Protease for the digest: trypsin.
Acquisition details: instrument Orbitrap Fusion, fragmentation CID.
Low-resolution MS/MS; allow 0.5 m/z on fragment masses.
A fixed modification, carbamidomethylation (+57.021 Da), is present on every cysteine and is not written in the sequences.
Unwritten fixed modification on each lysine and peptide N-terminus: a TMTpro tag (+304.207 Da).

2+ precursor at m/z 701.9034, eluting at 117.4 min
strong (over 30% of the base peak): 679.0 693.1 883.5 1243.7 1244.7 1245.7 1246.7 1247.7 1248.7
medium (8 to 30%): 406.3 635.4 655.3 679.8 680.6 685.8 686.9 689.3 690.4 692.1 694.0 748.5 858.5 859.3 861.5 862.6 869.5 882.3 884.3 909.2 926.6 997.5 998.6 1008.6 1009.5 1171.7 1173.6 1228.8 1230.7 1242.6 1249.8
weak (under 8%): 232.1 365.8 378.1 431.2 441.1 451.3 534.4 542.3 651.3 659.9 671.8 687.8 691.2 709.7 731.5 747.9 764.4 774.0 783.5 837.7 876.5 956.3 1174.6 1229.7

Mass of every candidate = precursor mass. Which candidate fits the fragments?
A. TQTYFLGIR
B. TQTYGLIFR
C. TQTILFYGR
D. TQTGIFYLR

Option C. Tally of matched b and y ions: 6 for A, 6 for B, 13 for C and 8 for D.

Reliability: 0.99
Fragment matches:
mz,ion
693.1,precursor-H2O 2+
861.5,b5
1008.6,b6
655.3,y5
748.5,b4
997.5,y8
406.3,b1
1009.5,b6 isotope
1171.7,b7
635.4,b3
862.6,b5 isotope
869.5,y7
1228.8,b8
998.6,y8 isotope
378.1,y3-NH3
542.3,y4
731.5,b4-NH3
1229.7,b8 isotope
232.1,y2
534.4,b2